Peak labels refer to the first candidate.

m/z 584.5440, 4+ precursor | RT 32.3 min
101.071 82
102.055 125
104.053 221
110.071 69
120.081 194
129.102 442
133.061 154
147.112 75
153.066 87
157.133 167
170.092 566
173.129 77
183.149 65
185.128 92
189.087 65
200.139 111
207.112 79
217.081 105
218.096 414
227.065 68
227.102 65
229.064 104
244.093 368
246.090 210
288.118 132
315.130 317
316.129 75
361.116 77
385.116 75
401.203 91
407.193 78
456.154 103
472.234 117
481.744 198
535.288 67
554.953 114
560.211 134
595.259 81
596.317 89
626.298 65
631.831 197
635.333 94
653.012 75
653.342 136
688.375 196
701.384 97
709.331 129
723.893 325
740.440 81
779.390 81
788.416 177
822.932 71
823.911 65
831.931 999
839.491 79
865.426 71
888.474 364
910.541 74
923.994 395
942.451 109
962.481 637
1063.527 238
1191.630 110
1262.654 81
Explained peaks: 147.112 y1 | 407.193 y3 | 535.288 y4 | 709.331 y5 | 865.426 y7 | 962.481 y8 | 481.744 y8++ | 1063.527 y9 | 1191.630 y10 | 596.317 y10++ | 1262.654 y11 | 631.831 y11++ | 688.375 y12++ | 723.893 y13++ | 788.416 y14++ | 831.931 y15++ | 554.953 y15+++ | 888.474 y16++ | 923.994 y17++ | 246.090 b2 | 361.116 b3 | 560.211 b5 | 129.102 y1-H2O | 822.932 y15-H2O++ | 229.064 b2-NH3 | 218.096 a2 | 157.133 AI-CO internal | 185.128 AI internal | 189.087 SE-CO internal | 200.139 AK internal | 217.081 SE internal | 244.093 DQ internal | 288.118 SEA internal | 315.130 DQA internal | 401.203 AISE internal | 101.071 Q immonium | 102.055 E immonium | 104.053 M immonium
Ranking:
1) NMDQAISEALAKTPGVC[+71.0371]KMEK 90%
Calculated monoisotopic mass: 2334.1382 Da
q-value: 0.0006
Source protein: Uncharacterized protein (Amuc_1599, B2ULN2)
Residues: 294-314
Residues the ladder does not order: N1-M2, G15-V16, M19-E20

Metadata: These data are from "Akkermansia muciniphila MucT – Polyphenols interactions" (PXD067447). The sample analysed here came from Akkermansia muciniphila ATCC BAA-835. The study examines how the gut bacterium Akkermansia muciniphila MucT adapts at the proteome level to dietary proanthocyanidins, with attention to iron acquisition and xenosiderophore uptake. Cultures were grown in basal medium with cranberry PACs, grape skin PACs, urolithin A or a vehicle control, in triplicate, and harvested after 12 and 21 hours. Experimental condition: strain: MucT (ATCC BAA-835); material: cells; medium: basal medium; treatment: vehicle control; time: 21 h. Proteolysis: trypsin. These are HCD spectra acquired on Orbitrap Exploris 480.